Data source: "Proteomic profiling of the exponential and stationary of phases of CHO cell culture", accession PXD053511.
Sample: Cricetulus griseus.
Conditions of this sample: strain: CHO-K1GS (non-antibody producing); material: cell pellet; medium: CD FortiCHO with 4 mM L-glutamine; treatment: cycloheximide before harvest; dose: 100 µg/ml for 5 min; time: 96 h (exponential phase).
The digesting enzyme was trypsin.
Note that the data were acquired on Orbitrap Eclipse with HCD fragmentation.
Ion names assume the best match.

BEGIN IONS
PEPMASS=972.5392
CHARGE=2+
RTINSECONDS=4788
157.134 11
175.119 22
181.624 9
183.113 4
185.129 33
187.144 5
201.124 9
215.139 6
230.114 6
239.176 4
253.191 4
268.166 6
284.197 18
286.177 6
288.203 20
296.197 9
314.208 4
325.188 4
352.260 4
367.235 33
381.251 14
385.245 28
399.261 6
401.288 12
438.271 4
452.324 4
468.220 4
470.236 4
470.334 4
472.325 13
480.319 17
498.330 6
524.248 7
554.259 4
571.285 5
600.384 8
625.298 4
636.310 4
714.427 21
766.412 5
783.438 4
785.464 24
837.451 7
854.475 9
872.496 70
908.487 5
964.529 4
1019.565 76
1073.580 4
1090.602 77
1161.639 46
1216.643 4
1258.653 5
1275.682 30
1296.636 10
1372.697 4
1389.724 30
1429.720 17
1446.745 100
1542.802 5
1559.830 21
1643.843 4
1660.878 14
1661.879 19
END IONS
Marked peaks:
175.12  y1 +R
288.20  y2 +I
401.29  y3 +I
472.33  y4 +A
600.38  y5 +Q
714.43  y6 +N
785.46  y7 +A
872.50  y8 +S
1019.57  y9 +F
1090.60  y10 +A
1161.64  y11 +A
1275.68  y12 +N
1389.72  y13 +N
1446.75  y14 +G
1559.83  y15 +L
1660.88  y16 +T
185.13  b2 +AL
284.20  b3 +V
385.25  b4 +T
498.33  b5 +L
783.44  b8 +GNN
854.48  b9 +A
1073.58  y10-NH3
1258.65  y12-NH3
1372.70  y13-NH3
1429.72  y14-NH3
1542.80  y15-NH3
1643.84  y16-NH3
367.24  b4-H2O
480.32  b5-H2O
766.41  b8-NH3
837.45  b9-NH3
908.49  b10-NH3
157.13  a2
470.33  a5
183.11  internal-VT-H2O
187.14  internal-TL-CO
201.12  internal-VT
215.14  internal-TL
296.20  internal-LVT-H2O
314.21  internal-LVT
1661.88  y16 13C
What it could be:
* ALVTLGNNAAFSANQAIIR - secure
Mods: none; Calculated monoisotopic mass: 1943.0589 Da; Share of listed intensity explained: 88%; Bonds covered: 17 of 18; Measured neutral mass: 1943.064 Da; Order taken from the database: A1-L2